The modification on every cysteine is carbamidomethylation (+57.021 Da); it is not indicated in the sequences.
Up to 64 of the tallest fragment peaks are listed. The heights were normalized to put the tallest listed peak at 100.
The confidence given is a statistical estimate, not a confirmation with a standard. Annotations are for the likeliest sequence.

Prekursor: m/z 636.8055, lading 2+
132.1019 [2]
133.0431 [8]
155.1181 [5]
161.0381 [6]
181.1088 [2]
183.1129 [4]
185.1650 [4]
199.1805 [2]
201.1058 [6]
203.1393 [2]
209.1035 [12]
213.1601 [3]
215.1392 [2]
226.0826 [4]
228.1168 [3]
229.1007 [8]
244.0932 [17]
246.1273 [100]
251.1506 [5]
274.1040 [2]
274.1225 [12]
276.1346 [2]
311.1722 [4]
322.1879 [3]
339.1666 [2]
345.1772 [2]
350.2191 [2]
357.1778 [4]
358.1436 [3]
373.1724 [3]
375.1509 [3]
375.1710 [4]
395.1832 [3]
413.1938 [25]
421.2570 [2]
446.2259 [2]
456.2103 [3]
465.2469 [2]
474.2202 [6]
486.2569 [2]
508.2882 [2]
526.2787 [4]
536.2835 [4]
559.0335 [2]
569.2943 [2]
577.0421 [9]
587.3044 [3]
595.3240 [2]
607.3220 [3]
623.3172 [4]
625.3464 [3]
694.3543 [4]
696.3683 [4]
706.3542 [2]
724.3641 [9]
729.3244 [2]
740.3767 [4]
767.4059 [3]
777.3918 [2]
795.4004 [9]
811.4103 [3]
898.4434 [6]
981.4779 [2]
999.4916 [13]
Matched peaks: a1 (133.0431); internal-HA-CO (181.1088); internal-VI-CO (185.1650); internal-HA (209.1035); internal-VI (213.1601); internal-IT (215.1392); a2 (246.1273); internal-IH (251.1506); internal-SAD (274.1040); b2 (274.1225); y2 (276.1346); internal-IHA (322.1879); internal-VIH (350.2191); internal-SADV (373.1724); internal-TSAD (375.1509); b3 (375.1710); y3-H2O (395.1832); y3 (413.1938); internal-VIHA (421.2570); internal-DVIH (465.2469); y4 (526.2787); y5 (625.3464); b7-H2O (729.3244); y6 (740.3767); y7 (811.4103); y8 (898.4434); y9-H2O (981.4779); y9 (999.4916)
Shortlist:
  CITSADVIHAW: near certain
Modifications: only the fixed ones
Molecular formula: C56H85N15O17S
Calculated monoisotopic mass: 1271.5969 Da
Error: -0.3 ppm
Explained intensity: 61%
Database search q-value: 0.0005
Protein's organism: Caenorhabditis elegans
Measured neutral mass: 1271.596 Da
Residues the ladder does not order: C1-I2, A10-W11

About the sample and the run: The sample originates from Caenorhabditis elegans. Peptides were produced with chymotrypsin as the protease.